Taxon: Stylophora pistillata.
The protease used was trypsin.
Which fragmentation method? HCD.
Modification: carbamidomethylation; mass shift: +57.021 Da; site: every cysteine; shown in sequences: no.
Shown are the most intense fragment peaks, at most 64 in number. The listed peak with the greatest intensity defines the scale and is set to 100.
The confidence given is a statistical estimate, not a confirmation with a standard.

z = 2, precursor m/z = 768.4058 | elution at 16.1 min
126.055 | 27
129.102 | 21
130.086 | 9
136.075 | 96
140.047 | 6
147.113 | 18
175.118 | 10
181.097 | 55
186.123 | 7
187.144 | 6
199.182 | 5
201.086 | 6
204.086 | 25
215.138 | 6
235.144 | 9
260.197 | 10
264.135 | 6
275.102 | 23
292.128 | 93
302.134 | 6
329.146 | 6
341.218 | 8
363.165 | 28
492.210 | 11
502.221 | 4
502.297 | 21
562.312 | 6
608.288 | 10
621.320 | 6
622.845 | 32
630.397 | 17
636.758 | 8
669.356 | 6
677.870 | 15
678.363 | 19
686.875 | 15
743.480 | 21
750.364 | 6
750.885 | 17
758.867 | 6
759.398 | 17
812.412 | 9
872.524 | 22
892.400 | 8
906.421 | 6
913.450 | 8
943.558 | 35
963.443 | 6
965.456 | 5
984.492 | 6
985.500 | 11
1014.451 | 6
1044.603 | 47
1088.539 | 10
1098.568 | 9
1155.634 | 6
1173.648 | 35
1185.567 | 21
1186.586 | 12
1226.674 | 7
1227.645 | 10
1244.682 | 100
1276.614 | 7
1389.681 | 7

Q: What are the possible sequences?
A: YQAETAELKNQIK
Confidence: 99%

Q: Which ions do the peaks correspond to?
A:
147.113	y1
260.197	y2
502.297	y4
630.397	y5
743.480	y6
872.524	y7
943.558	y8
1044.603	y9
1173.648	y10
1244.682	y11
622.845	y11++
686.875	y12++
292.128	b2
363.165	b3
492.210	b4
906.421	b8
1276.614	b11
129.102	y1-H2O
130.086	y1-NH3
1155.634	y10-H2O
1226.674	y11-H2O
1227.645	y11-NH3
677.870	y12-H2O++
678.363	y12-NH3++
275.102	b2-NH3
264.135	a2
759.398	precursor-H2O++
201.086	AE internal
302.134	AET internal
329.146	QAE internal
136.075	Imm-Y

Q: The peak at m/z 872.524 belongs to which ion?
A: For m/z 872.524, the assignment is y7: the last 7 residues (ELKNQIK), charge 1+.

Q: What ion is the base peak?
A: mz=1244.682; ion=y11; description=the last 11 residues (AETAELKNQIK), charge 1+

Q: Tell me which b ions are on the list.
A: b2, b3, b4, b8 and b11.

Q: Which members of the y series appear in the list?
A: y1, y2, y4, y5, y6, y7, y8, y9, y10, y11 and y12.